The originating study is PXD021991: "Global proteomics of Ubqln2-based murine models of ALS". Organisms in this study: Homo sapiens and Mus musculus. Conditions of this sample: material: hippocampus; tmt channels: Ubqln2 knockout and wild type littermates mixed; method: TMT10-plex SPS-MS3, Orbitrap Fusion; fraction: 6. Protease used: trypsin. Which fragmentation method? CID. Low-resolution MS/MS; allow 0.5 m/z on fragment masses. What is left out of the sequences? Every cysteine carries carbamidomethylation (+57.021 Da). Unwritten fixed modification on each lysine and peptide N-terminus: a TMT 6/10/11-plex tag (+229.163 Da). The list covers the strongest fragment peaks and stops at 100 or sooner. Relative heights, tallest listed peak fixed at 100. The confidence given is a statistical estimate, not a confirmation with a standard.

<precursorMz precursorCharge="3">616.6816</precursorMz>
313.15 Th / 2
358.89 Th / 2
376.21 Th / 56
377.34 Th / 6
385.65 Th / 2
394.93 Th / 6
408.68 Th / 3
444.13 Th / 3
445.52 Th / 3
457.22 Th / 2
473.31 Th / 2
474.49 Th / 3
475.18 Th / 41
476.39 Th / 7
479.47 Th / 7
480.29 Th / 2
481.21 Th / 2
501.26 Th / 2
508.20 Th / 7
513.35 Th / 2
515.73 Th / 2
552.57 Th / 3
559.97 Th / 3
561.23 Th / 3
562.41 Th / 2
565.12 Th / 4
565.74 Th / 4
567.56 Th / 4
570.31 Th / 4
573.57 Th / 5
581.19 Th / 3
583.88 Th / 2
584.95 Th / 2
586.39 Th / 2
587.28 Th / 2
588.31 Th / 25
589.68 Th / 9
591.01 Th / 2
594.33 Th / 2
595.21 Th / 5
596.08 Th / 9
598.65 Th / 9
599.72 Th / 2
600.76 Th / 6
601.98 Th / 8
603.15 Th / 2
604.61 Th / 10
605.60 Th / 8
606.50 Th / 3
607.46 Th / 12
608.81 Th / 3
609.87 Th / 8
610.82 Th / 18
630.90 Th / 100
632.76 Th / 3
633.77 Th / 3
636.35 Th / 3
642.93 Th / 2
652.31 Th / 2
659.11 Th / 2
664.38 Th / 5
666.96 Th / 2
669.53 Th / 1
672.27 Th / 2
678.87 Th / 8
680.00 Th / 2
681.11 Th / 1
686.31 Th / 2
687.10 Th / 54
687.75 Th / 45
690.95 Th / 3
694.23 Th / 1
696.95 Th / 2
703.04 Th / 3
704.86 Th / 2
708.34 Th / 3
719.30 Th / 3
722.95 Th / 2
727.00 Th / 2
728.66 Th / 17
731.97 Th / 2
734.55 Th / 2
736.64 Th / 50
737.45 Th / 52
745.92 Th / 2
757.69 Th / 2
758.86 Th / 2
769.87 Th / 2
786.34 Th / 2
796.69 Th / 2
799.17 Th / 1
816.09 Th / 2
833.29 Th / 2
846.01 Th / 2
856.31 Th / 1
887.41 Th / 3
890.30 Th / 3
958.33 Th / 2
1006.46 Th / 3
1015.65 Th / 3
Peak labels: {"y1": 376.21, "y1 isotope": 377.34, "y2": 475.18, "y3 or b4": 588.31, "precursor-H2O(3+)": 610.82, "y10(2+) or b11(2+)": 630.90, "b12(2+)": 687.10, "y4": 719.30, "b13(2+)": 736.64, "b7": 887.41}
Call: DSGVDIAAGNMLVK (99%)
Molecular formula: C74[13C]8H140N18[15N]2O25S; Calculated mass: 1847.0228 Da; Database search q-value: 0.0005; Source protein: Trifunctional purine biosynthetic protein adenosine-3 (Gart, Q64737); Residues: 439-452; Species: Mus musculus; Residues whose order the peaks leave open: D1-A7, A8-N10, M11-L12